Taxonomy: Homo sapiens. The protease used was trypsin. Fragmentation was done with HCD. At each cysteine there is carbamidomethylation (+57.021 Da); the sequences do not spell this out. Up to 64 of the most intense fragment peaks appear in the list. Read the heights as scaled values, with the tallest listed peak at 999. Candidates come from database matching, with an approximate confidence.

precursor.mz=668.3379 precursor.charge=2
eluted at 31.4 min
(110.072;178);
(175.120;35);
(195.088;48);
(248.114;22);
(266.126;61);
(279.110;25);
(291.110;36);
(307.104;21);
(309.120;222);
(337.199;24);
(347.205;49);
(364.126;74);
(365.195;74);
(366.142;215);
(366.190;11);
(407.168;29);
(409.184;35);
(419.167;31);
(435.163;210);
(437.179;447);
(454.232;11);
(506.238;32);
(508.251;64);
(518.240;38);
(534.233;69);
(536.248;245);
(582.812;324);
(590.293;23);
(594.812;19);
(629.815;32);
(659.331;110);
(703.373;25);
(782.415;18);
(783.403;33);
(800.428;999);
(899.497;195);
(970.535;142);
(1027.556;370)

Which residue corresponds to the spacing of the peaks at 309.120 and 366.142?
Gap: 57.022 | Match: glycine (G) | Residue mass: 57.021

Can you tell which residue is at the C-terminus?
The residue is arginine (R).

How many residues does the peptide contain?
Peptide length = 12 residues.

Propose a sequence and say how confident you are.
(+42.01)-EHGAVPLNEATR
Posterior probability: 99%

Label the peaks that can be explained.
110.072 imm(H), 175.120 y1, 195.088 internal HG, 266.126 internal HGA, 291.110 b2-H2O, 309.120 b2, 347.205 y3, 365.195 internal HGAV, 366.142 b3, 409.184 a4, 419.167 b4-H2O, 437.179 b4, 454.232 internal PLNE, 508.251 a5, 518.240 b5-H2O, 536.248 b5, 582.812 y11++, 590.293 y5, 659.331 parent-H2O++, 703.373 y6, 782.415 y7-H2O, 783.403 y7-NH3, 800.428 y7, 899.497 y8, 970.535 y9, 1027.556 y10